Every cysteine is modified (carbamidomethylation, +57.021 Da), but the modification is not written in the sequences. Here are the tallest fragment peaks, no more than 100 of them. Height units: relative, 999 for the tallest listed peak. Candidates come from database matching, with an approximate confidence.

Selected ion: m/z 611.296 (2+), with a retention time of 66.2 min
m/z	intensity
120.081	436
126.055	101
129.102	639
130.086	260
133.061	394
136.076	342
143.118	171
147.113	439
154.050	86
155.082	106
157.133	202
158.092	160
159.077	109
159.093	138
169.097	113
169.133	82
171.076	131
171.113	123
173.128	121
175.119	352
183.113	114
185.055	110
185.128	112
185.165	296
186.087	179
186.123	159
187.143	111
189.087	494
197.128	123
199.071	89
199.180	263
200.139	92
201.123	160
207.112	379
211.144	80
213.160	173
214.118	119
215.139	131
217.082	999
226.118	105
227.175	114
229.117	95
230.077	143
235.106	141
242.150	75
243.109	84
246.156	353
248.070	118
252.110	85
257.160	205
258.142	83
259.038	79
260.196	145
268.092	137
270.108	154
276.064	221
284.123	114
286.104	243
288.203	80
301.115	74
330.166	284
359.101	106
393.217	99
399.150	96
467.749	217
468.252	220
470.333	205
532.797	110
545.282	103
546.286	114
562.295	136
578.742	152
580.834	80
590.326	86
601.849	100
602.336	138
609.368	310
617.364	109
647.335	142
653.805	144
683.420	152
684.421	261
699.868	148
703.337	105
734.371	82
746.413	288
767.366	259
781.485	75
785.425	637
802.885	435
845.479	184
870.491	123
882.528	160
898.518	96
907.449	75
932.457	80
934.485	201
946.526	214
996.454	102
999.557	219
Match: DCTVEM(ox)PILK
P(correct): 0.90
Formula: C51H88N12O18S2
Bond coverage: 7 of 9
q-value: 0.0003
Observed mass: 1220.577 Da
Fragment annotation: 129.102 [y1-H2O]; 147.113 [y1]; 746.413 [y6]; 130.086 [y1-NH3]; 276.064 [b2]; 946.526 [y8]; 470.333 [y4]; 845.479 [y7]; 882.528 [y8-CH4SO]; 260.196 [y2]; 248.070 [a2]; 617.364 [y5]; 359.101 [b3-H2O]; 781.485 [y7-CH4SO]

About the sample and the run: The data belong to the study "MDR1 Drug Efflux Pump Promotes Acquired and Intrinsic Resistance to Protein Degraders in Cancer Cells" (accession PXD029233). Species sampled: Homo sapiens. Cells lysed in HEPES/4% SDS; LysC and trypsin digestion; C18 and PGC cleanup; label-free nanoLC on a 50 cm C18 column with a 305 min gradient; Q Exactive or Q Exactive Plus, top-15 data-dependent acquisition. Sample details: strain: SUM159; material: cancer cells; resistance: MZ1-resistant; extract: total proteome. The proteins were cleaved with trypsin. MS2 fragmentation method: HCD.